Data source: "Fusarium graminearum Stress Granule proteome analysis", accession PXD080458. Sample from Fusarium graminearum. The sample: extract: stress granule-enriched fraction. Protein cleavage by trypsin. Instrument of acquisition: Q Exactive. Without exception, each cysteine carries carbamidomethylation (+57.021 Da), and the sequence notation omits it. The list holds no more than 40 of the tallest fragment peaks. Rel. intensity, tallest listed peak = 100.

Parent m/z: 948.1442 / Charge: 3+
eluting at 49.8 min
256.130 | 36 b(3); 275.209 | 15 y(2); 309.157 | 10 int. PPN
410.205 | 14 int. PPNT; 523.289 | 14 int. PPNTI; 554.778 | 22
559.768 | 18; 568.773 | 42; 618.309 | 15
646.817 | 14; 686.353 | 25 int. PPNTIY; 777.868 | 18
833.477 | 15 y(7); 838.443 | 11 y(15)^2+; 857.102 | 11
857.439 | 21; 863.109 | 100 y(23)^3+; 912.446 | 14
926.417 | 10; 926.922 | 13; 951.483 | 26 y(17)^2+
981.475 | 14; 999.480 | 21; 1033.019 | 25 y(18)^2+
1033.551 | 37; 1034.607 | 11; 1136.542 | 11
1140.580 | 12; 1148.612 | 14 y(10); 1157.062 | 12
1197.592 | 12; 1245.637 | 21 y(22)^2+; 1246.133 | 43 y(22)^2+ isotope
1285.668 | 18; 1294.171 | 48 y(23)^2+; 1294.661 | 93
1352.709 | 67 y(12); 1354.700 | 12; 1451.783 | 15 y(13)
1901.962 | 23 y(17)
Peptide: [Acetyl]-AAAPPNTIYPESHVGFDSITSQIEKK (0.90)
Mods: acetylation on the N-terminus
Molecular formula: C127H196N32O42
Monoisotopic mass: 2841.4185 Da
Error: -2.7 ppm
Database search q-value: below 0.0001
Protein match: Septin-type G domain-containing protein (FUG_LOCUS355997, A0A2H3FXA9)
Species: Gibberella zeae
Precursor neutral mass: 2841.411 Da
Residues whose order the peaks leave open: A1-A3, P5-I8, P10-E11, S12-H13, G15-F16, D17-I19, T20-E24